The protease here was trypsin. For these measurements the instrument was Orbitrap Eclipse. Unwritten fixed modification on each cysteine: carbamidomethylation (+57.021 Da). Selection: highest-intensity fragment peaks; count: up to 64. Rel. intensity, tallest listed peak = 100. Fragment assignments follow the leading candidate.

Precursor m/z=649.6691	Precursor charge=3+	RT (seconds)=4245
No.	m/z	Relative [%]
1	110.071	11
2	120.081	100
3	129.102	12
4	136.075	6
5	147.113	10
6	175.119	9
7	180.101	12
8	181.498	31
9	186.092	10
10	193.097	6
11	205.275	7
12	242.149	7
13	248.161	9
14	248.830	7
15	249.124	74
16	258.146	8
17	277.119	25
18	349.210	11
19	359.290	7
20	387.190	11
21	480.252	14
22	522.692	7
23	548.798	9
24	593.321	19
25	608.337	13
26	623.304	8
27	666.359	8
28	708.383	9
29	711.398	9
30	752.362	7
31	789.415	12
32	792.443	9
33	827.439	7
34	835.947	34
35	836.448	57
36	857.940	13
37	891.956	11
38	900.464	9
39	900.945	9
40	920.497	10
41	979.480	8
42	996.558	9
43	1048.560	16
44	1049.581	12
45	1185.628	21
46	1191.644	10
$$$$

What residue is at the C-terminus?
Lysine, symbol K.

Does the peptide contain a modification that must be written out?
The answer is no.

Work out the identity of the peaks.
147.113: y_1, 248.161: y_2, 349.210: y_3, 480.252: y_4, 593.321: y_5, 920.497: y_8, 1048.560: y_9, 1185.628: y_10, 835.947: y_15++, 900.464: y_16++, 277.119: b_2, 900.945: b_16++, 129.102: y_1-H2O, 827.439: y_15-NH3++, 891.956: b_16-H2O++, 249.124: a_2, 258.146: internal SGI, 387.190: internal ESGI, 110.071: immonium H, 120.081: immonium F, 836.448: y_15++ isotope

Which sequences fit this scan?
FESGIEVHQEVVLMTTK
Certainty: almost certain